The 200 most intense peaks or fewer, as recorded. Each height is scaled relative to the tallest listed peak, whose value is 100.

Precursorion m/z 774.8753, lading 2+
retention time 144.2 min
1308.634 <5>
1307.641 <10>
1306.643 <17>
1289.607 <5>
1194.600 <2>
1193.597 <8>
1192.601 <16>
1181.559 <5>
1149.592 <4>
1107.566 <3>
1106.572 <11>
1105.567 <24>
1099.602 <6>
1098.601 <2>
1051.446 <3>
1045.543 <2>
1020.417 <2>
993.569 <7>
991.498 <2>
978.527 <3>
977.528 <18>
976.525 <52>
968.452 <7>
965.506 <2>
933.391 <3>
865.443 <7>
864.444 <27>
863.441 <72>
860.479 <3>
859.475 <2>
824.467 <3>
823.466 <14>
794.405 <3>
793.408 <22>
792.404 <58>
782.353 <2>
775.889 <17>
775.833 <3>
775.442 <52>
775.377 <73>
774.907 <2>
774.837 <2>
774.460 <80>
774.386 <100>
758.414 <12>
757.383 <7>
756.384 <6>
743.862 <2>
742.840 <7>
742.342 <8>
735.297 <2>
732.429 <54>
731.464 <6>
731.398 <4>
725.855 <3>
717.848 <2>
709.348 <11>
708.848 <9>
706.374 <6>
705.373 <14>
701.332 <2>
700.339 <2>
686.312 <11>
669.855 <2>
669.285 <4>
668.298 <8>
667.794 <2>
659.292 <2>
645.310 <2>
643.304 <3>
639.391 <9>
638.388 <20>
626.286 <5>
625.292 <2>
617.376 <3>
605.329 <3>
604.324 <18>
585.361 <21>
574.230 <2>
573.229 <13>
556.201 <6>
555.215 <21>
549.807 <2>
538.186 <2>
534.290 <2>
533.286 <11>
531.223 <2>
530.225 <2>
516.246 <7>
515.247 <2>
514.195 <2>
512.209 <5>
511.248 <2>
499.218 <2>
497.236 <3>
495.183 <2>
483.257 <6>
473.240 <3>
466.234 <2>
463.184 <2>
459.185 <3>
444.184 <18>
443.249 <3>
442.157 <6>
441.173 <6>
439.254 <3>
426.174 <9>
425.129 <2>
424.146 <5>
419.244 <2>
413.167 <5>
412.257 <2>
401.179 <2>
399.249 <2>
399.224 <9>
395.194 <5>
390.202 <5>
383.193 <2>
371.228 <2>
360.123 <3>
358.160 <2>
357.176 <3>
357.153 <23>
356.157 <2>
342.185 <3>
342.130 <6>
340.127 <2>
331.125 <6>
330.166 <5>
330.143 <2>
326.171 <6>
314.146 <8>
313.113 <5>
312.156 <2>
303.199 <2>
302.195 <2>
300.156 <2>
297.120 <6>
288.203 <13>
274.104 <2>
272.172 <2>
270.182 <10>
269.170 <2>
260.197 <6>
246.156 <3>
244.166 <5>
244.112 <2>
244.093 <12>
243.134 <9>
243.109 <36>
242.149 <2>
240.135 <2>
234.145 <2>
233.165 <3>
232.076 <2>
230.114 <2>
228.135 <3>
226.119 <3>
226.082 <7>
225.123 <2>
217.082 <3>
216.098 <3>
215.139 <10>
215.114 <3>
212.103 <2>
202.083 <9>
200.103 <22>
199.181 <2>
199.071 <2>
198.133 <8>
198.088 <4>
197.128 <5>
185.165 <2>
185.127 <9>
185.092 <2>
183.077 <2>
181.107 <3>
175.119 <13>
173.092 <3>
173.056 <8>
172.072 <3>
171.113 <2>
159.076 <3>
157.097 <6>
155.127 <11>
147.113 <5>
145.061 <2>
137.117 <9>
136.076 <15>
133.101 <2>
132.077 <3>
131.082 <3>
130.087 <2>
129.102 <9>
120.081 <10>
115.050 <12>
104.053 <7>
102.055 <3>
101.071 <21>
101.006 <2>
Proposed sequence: [+43.0058]-AQNSELASTANMLR (very high)
Elemental formula: C61H105N21O24S | Monoisotopic mass: 1547.7362 Da | Share of listed intensity explained: 45% | Source protein: Transcription factor Jun (JUN, P05412) | Species: Homo sapiens | Stretches of unproven order: none
Matched peaks:
m/z 101.071: imm(Q)
m/z 102.055: imm(E)
m/z 104.053: imm(M)
m/z 115.050: b1
m/z 131.082: int. AS-28
m/z 159.076: int. AS
m/z 173.092: int. TA
m/z 175.119: y1
m/z 185.127: int. LA
m/z 199.071: int. SE-18
m/z 202.083: int. NS
m/z 215.114: a2
m/z 215.139: int. EL-28
m/z 217.082: int. SE
m/z 225.123: int. EL-18
m/z 226.082: b2-17
m/z 243.109: b2
m/z 243.134: int. EL
m/z 244.112: b2 iso1
m/z 288.203: y2
m/z 312.156: int. SEL-18
m/z 313.113: int. NSE-18
m/z 330.143: int. QNS
m/z 330.166: int. SEL
m/z 331.125: int. NSE
m/z 340.127: b3-17
m/z 357.153: b3
m/z 419.244: y3
m/z 426.174: b4-18
m/z 444.184: b4
m/z 459.185: int. QNSE
m/z 533.286: y4
m/z 534.290: y4 iso1
m/z 555.215: b5-18
m/z 556.201: b5-17
m/z 573.229: b5
m/z 574.230: b5 iso1
m/z 604.324: y5
m/z 605.329: y5 iso1
m/z 645.310: y12-17^2
m/z 668.298: b6-18
m/z 669.285: b6-17
m/z 686.312: b6
m/z 705.373: y6
m/z 706.374: y6 iso1
m/z 708.848: y13-18^2
m/z 709.348: y13-17^2
m/z 717.848: y13^2
m/z 792.404: y7
m/z 793.408: y7 iso1
m/z 794.405: y7 iso2
m/z 863.441: y8
m/z 864.444: y8 iso1
m/z 865.443: y8 iso2
m/z 976.525: y9
m/z 977.528: y9 iso1
m/z 978.527: y9 iso2
m/z 1105.567: y10
m/z 1106.572: y10 iso1
m/z 1107.566: y10 iso2
m/z 1192.601: y11
m/z 1193.597: y11 iso1
m/z 1194.600: y11 iso2
m/z 1289.607: y12-17
m/z 1306.643: y12
m/z 1307.641: y12 iso1
m/z 1308.634: y12 iso2

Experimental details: The material is from Homo sapiens. The proteins had been digested by trypsin. Method used for fragmentation: HCD.